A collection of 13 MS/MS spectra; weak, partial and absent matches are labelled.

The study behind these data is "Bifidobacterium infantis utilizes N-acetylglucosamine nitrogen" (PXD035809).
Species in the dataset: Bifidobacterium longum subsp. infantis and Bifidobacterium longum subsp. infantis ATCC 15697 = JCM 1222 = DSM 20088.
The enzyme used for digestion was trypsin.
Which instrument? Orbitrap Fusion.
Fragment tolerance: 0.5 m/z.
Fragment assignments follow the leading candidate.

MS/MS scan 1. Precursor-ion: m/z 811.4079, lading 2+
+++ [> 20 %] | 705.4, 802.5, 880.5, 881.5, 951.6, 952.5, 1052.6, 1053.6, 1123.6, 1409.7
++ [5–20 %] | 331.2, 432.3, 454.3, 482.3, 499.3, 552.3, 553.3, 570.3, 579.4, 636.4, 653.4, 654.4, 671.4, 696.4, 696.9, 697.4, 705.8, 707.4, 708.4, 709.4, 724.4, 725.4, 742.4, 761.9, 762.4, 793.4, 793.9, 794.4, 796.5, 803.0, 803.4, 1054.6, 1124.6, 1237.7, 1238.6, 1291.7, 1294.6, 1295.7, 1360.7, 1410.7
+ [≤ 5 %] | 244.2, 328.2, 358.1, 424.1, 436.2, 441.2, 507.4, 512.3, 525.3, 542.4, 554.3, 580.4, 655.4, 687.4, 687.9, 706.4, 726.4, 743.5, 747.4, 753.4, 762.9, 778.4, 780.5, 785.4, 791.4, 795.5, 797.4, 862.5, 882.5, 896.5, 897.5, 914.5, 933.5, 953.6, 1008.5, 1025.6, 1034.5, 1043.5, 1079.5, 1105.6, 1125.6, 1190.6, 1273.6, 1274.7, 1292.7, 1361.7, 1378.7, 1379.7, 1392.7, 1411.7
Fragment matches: 244.2 y2, 331.2 y3, 432.3 y4, 579.4 y5, 708.4 y6, 880.5 y8, 951.6 y9, 1052.6 y10, 1123.6 y11, 1237.7 y12, 1294.6 y13, 1409.7 y14, 705.4 y14++, 761.9 y15++, 328.2 b3, 499.3 b5, 570.3 b6, 671.4 b7, 742.4 b8, 914.5 b10, 1043.5 b11, 1190.6 b12, 1291.7 b13, 1378.7 b14, 791.4 y7-H2O, 862.5 y8-H2O, 933.5 y9-H2O, 1034.5 y10-H2O, 1105.6 y11-H2O, 1392.7 y14-NH3, 696.4 y14-H2O++, 482.3 b5-NH3, 552.3 b6-H2O, 553.3 b6-NH3, 653.4 b7-H2O, 654.4 b7-NH3, 724.4 b8-H2O, 725.4 b8-NH3, 796.5 b9-NH3, 896.5 b10-H2O, 897.5 b10-NH3, 1025.6 b11-H2O, 1273.6 b13-H2O, 1360.7 b14-H2O, 542.4 a6, 785.4 a9, 802.5 parent-H2O++, 554.3 b6-NH3 13C, 580.4 y5 13C, 655.4 b7-NH3 13C, 709.4 y6 13C, 726.4 b8-NH3 13C, 743.5 b8 13C, 797.4 b9-NH3 13C, 881.5 y8 13C, 952.5 y9 13C, 1053.6 y10 13C, 1124.6 y11 13C, 1238.6 y12 13C, 1292.7 b13 13C, 1295.7 y13 13C, 1379.7 b14 13C, 1410.7 y14 13C
ID: VLN(deam)GNATAATEFTSPK (confidence 95%)
Bonds covered: 13 of 15
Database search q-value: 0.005

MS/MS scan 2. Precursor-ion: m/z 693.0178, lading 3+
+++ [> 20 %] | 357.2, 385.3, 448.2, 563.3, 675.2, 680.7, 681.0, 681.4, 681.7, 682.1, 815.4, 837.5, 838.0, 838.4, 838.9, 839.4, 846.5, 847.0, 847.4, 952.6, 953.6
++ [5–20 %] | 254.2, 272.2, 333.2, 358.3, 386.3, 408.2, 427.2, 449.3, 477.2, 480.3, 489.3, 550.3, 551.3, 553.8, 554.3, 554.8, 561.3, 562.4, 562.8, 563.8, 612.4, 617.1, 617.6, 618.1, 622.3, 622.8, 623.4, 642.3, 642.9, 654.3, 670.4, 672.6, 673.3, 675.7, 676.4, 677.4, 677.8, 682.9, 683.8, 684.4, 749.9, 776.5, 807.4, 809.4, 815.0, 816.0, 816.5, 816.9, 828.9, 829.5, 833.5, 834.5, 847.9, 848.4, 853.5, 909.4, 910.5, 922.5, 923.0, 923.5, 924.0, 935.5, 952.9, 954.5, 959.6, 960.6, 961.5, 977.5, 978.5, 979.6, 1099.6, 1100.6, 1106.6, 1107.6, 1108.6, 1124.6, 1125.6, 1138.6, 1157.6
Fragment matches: 333.2 y3, 448.2 y4, 561.3 y5, 675.2 y6, 776.5 y7, 833.5 y8, 977.5 y10, 489.3 y10++, 1124.6 y11, 562.8 y11++, 612.4 y12++, 846.5 y16++, 272.2 b3, 385.3 b4, 853.5 b8, 952.6 b9, 1099.6 b10, 550.3 b10++, 622.3 b12++, 815.0 b16++, 254.2 b3-H2O, 935.5 b9-NH3, 386.3 b4 13C, 449.3 y4 13C, 562.4 y5 13C, 834.5 y8 13C, 978.5 y10 13C, 1125.6 y11 13C
ID: LTGLPENQVFGSGTNLDSAR with an M+1 precursor (confidence 90%) / LTGLPDNQIFGSGTNLDSAR with an M+1 precursor (confidence 10%)
Another sequence also explains some of the peaks.
Bonds covered: 11 of 19
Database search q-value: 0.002

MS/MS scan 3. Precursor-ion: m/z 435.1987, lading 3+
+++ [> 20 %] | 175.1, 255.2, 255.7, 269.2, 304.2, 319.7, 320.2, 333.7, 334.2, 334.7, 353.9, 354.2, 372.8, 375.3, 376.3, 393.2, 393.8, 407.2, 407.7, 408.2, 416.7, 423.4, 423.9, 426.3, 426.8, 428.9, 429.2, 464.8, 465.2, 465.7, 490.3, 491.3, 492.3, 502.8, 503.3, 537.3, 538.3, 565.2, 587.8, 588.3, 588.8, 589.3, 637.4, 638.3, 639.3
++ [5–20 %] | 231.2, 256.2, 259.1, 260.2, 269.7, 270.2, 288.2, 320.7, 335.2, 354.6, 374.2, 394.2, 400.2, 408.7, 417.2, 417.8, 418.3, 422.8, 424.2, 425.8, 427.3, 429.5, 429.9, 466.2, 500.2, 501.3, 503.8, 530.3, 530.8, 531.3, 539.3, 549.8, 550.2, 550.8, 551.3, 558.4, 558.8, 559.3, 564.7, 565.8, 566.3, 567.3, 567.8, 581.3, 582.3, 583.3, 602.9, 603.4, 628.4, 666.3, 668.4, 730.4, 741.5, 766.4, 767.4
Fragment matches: 175.1 y1, 304.2 y2, 375.3 y3, 490.3 y4, 637.4 y5, 766.4 y6, 530.3 y8++, 587.8 y9++, 400.2 b4, 537.3 b5, 269.2 b5++, 666.3 b6, 333.7 b6++, 407.2 b7++, 464.8 b8++, 500.2 b9++, 429.2 parent-H2O+++
ID: GADRHEFDAER with an M+1 precursor (confidence 99%)
Bonds covered: 9 of 10
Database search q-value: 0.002

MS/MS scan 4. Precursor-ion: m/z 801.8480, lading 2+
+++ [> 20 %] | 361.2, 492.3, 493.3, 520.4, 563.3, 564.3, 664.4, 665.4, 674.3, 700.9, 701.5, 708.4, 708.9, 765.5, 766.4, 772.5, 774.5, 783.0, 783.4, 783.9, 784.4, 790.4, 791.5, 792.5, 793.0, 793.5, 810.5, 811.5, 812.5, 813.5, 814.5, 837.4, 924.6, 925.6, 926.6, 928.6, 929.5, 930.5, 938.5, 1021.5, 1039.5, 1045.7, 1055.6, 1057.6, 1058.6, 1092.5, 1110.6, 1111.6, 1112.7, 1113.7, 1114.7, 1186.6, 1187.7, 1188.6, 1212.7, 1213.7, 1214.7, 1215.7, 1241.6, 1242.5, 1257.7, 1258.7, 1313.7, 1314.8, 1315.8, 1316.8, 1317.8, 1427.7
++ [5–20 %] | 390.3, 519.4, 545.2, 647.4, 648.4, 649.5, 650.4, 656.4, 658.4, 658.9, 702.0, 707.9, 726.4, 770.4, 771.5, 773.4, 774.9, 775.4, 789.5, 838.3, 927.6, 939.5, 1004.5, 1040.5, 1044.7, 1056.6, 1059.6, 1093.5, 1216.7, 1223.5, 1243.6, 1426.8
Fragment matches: 361.2 y2, 492.3 y3, 563.3 y4, 664.4 y5, 765.5 y6, 928.6 y7, 1057.6 y8, 1186.6 y9, 1257.7 y10, 708.4 y12++, 545.2 b6, 674.3 b7, 837.4 b8, 938.5 b9, 1039.5 b10, 1110.6 b11, 1241.6 b12, 1427.7 b13, 647.4 y5-NH3, 1021.5 b10-H2O, 1223.5 b12-H2O, 792.5 parent-H2O++, 493.3 y3 13C, 564.3 y4 13C, 665.4 y5 13C, 766.4 y6 13C, 838.3 b8 13C, 929.5 y7 13C, 939.5 b9 13C, 1058.6 y8 13C, 1187.7 y9 13C, 1242.5 b12 13C, 1258.7 y10 13C
ID: ADSAAEEYTTAMWR with an M+1 precursor (confidence 99%)
Bonds covered: 11 of 13
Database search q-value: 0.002

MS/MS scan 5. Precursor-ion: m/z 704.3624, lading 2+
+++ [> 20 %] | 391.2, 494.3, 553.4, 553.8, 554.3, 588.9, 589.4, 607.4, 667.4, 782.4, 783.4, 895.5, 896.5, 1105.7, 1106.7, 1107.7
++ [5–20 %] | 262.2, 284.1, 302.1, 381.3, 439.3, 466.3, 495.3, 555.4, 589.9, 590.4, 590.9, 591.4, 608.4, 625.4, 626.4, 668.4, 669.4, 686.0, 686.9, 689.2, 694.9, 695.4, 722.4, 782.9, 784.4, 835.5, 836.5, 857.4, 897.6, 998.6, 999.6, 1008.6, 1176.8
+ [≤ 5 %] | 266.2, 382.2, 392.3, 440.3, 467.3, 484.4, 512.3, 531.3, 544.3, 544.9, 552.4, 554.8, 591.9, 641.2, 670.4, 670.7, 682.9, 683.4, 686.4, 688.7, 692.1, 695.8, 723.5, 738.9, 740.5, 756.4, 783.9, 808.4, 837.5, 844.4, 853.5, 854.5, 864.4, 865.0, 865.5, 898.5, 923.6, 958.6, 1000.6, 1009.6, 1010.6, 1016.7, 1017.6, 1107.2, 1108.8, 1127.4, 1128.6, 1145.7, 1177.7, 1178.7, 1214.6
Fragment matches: 262.2 y2, 391.2 y3, 554.3 y4, 667.4 y5, 782.4 y6, 895.5 y7, 1008.6 y8, 1105.7 y9, 553.4 y9++, 1176.8 y10, 588.9 y10++, 302.1 b3, 512.3 b5, 625.4 b6, 740.5 b7, 853.5 b8, 1016.7 b9, 1145.7 b10, 439.3 y7-H2O++, 284.1 b3-H2O, 381.3 b4-H2O, 494.3 b5-H2O, 607.4 b6-H2O, 722.4 b7-H2O, 835.5 b8-H2O, 998.6 b9-H2O, 1214.6 b11-H2O, 484.4 a5, 694.9 parent-H2O++, 392.3 y3 13C, 495.3 b5-H2O 13C, 608.4 b6-H2O 13C, 668.4 y5 13C, 723.5 b7-H2O 13C, 836.5 b8-H2O 13C, 896.5 y7 13C, 999.6 b9-H2O 13C, 1009.6 y8 13C, 1106.7 y9 13C, 1177.7 y10 13C
ID: ETAPLLDIYESR with an M+1 precursor (confidence 99%)
Bonds covered: 9 of 11
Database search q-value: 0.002

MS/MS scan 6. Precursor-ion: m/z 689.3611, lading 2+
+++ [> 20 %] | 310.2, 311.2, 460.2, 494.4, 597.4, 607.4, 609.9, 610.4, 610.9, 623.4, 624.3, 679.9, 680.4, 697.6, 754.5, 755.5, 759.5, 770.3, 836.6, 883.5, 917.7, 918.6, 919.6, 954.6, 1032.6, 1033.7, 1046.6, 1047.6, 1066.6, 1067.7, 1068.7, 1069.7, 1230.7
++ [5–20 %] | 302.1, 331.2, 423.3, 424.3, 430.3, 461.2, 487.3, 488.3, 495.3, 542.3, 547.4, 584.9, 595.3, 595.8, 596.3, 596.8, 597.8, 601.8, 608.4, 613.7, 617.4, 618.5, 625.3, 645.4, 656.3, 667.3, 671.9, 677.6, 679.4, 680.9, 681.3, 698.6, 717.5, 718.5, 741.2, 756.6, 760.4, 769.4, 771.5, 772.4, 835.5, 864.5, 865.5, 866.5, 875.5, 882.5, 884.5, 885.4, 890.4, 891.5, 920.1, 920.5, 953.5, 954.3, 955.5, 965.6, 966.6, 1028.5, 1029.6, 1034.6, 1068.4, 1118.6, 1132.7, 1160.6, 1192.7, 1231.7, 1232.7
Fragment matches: 331.2 y3, 430.3 y4, 487.3 y5, 697.6 y7, 754.5 y8, 917.7 y9, 1032.6 y10, 609.9 y11++, 645.4 y12++, 460.2 b4, 623.4 b5, 890.4 b8, 1046.6 b10, 1230.7 b12, 1028.5 b10-H2O, 595.3 a5, 679.9 parent-H2O++, 698.6 y7 13C, 755.5 y8 13C, 1029.6 b10-H2O 13C, 1231.7 b12 13C
ID: SAWDYGPLGVALK with an M+1 precursor (confidence 99%)
Bonds covered: 10 of 12
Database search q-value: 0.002

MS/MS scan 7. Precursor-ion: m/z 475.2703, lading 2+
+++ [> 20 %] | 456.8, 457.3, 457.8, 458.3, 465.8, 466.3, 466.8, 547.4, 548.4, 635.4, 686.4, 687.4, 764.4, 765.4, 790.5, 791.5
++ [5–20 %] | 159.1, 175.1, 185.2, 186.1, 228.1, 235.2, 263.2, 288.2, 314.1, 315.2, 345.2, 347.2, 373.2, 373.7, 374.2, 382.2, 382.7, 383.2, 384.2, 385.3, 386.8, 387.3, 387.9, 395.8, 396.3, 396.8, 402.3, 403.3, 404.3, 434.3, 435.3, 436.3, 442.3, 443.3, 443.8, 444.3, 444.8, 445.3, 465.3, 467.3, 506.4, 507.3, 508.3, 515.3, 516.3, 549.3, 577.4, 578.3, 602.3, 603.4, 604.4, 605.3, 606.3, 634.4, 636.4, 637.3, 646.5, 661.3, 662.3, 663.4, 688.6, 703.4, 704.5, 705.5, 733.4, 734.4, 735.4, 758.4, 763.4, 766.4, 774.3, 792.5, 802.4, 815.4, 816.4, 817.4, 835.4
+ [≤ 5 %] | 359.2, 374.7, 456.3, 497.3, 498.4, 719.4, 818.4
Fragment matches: 347.2 y3, 434.3 y4, 547.4 y5, 646.5 y6, 790.5 y8, 159.1 b2, 402.3 b5, 515.3 b6, 602.3 b7, 802.4 b9, 384.2 b5-H2O, 497.3 b6-H2O, 703.4 b8 or y7, 465.8 parent-H2O++
ID: GTSGVISTVK with an M+1 precursor (confidence 99%)
Bonds covered: 6 of 9
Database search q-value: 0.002

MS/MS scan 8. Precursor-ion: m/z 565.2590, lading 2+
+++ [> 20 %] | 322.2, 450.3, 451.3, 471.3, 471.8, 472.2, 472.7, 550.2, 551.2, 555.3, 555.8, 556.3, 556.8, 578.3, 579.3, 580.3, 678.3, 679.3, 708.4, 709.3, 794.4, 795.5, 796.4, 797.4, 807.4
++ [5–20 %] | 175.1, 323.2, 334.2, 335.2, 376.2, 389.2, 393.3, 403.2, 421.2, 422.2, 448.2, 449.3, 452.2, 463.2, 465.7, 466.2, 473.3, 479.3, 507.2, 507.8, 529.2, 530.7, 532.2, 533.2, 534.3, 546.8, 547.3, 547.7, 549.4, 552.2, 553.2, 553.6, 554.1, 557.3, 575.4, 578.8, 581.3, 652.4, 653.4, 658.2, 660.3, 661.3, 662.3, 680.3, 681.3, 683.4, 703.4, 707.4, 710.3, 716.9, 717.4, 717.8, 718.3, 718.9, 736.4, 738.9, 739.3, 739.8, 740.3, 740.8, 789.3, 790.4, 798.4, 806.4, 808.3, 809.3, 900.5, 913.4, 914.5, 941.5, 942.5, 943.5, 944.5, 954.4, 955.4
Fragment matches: 175.1 y1, 322.2 y2, 393.3 y3, 450.3 y4, 578.3 y5, 707.4 y6, 794.4 y7, 941.5 y8, 471.3 y8++, 334.2 b3, 421.2 b4, 550.2 b5, 678.3 b6, 806.4 b8, 376.2 y3-NH3, 403.2 b4-H2O, 532.2 b5-H2O, 660.3 b6-H2O, 661.3 b6-NH3, 717.4 b7-H2O, 718.3 b7-NH3, 789.3 b8-NH3, 555.3 parent-H2O++
ID: ADFSEQGAFR with an M+2 precursor (confidence 60%) / ADFSEQ(deam)GAFR with an M+1 precursor (confidence 40%)
The extra dalton could be deamidation or an isotope peak.

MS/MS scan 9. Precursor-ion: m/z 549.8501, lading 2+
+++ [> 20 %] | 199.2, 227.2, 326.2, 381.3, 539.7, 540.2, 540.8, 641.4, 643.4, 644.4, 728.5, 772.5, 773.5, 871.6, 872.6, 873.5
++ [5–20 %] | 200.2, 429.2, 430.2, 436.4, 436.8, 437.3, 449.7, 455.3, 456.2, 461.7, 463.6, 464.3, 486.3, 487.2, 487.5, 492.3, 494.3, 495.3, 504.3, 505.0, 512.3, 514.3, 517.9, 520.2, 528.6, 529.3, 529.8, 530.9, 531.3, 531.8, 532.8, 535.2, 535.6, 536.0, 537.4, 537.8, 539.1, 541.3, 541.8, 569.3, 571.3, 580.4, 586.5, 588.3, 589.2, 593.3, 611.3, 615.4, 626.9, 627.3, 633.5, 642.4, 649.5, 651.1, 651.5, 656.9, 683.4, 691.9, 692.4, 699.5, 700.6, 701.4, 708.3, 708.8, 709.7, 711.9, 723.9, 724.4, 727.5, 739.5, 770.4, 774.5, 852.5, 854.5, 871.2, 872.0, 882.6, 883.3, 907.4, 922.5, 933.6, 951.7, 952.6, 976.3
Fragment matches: 487.5 y4, 586.5 y5, 643.4 y6, 772.5 y7, 871.6 y8, 227.2 b2, 326.2 b3, 455.3 b4, 512.3 b5, 611.3 b6, 739.5 b7, 852.5 b8, 951.7 b9, 494.3 b5-H2O, 593.3 b6-H2O, 933.6 b9-H2O, 199.2 a2, 540.2 parent-H2O++, 952.6 b9 13C
ID: LIVEGVQIVK with an M+1 precursor (confidence 99%)
Bonds covered: 8 of 9
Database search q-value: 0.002

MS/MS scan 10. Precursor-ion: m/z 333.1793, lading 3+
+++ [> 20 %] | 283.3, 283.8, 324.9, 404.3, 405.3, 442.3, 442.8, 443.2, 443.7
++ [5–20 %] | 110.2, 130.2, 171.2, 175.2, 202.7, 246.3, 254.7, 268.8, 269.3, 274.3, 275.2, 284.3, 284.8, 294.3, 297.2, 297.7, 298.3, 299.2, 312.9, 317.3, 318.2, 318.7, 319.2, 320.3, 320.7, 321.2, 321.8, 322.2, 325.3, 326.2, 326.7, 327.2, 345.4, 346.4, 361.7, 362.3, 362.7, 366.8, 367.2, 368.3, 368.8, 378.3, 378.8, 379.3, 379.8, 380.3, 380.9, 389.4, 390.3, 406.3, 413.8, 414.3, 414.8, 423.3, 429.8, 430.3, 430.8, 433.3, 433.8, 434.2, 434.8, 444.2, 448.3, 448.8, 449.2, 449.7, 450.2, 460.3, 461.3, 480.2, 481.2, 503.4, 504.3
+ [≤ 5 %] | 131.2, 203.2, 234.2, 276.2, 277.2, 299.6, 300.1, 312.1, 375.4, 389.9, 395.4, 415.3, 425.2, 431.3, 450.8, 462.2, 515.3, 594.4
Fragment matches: 175.2 y1, 246.3 y2, 317.3 y3, 404.3 y4, 503.4 y5, 413.8 y8++, 442.3 y9++, 171.2 b2, 423.3 b4, 297.2 b6++, 110.2 H immonium
ID: LGDHAVSAAR with an M+1 precursor (confidence 99%)
Bonds covered: 8 of 9
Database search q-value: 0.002

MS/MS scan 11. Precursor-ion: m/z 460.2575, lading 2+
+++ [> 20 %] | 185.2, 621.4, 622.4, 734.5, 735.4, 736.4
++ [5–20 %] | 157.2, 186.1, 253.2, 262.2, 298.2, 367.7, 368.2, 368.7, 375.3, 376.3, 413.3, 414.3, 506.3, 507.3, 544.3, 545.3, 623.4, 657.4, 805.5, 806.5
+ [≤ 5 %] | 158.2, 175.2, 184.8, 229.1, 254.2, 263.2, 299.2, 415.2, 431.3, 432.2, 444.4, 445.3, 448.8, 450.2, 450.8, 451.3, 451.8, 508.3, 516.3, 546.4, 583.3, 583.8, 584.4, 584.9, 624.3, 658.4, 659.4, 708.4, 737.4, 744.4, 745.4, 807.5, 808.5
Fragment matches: 175.2 y1, 262.2 y2, 375.3 y3, 506.3 y4, 621.4 y5, 734.5 y6, 367.7 y6++, 805.5 y7, 185.2 b2, 298.2 b3, 413.3 b4, 544.3 b5, 657.4 b6, 744.4 b7, 157.2 a2 or y1-H2O, 450.8 parent-H2O++, 745.4 b7 13C
ID: LALDMISR with an M+1 precursor (confidence 99%)
Bonds covered: 7 of 7
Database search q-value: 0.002

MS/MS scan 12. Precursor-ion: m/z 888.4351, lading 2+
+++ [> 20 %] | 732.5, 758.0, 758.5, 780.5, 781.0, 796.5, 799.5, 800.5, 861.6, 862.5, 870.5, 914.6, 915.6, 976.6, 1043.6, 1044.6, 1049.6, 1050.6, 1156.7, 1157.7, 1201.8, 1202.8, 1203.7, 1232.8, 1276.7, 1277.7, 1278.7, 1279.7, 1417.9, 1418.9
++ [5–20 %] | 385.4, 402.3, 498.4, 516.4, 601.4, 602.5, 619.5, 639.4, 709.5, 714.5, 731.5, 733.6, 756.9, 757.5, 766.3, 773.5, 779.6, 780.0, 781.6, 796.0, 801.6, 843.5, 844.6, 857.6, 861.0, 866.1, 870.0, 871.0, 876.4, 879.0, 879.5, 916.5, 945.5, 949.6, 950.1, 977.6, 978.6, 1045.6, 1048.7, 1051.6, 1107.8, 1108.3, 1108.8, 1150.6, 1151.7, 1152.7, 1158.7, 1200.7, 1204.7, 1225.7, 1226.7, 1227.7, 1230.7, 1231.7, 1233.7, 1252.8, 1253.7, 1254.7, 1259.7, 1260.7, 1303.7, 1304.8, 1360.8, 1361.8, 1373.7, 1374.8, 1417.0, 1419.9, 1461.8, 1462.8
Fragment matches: 402.3 y4, 516.4 y5, 799.5 y7, 914.6 y8, 1043.6 y9, 1156.7 y10, 1303.7 y11, 1360.8 y12, 1461.8 y13, 731.5 y13++, 796.0 y14++, 619.5 b6, 732.5 b7, 861.6 b8, 976.6 b9, 1259.7 b11, 1373.7 b12, 385.4 y4-NH3, 601.4 b6-H2O, 714.5 b7-H2O, 843.5 b8-H2O, 879.0 parent-H2O++, 733.6 b7 13C, 800.5 y7 13C, 862.5 b8 13C, 915.6 y8 13C, 977.6 b9 13C, 1157.7 y10 13C, 1361.8 y12 13C, 1374.8 b12 13C, 1462.8 y13 13C
ID: AIETGFLEDPWNGPTK with an M+1 precursor (confidence 99%)
Bonds covered: 10 of 15
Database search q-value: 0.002

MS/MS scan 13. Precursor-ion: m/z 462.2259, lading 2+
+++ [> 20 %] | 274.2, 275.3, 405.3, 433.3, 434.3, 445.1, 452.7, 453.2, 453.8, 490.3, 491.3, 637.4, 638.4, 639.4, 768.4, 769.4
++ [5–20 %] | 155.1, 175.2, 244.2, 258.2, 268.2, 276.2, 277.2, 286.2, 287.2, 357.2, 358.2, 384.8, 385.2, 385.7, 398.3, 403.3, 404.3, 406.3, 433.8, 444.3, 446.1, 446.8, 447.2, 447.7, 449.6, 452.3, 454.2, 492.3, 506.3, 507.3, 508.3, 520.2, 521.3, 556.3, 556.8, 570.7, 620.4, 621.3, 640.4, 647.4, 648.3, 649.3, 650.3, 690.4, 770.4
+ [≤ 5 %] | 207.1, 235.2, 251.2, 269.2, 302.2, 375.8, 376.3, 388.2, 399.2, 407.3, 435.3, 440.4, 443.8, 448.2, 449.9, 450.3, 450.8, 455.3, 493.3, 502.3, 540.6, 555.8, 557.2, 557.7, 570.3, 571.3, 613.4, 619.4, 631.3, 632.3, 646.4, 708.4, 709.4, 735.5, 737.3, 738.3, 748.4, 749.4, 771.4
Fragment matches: 175.2 y1, 274.2 y2, 403.3 y3, 490.3 y4, 637.4 y5, 768.4 y6, 384.8 y6++, 155.1 b2, 286.2 b3, 433.3 b4, 520.2 b5, 748.4 b7, 619.4 y5-H2O, 620.4 y5-NH3, 268.2 b3-H2O, 502.3 b5-H2O, 631.3 b6-H2O, 258.2 a3, 452.7 parent-H2O++
ID: GPMFSEVR with an M+1 precursor (confidence 99%)
Bonds covered: 6 of 7
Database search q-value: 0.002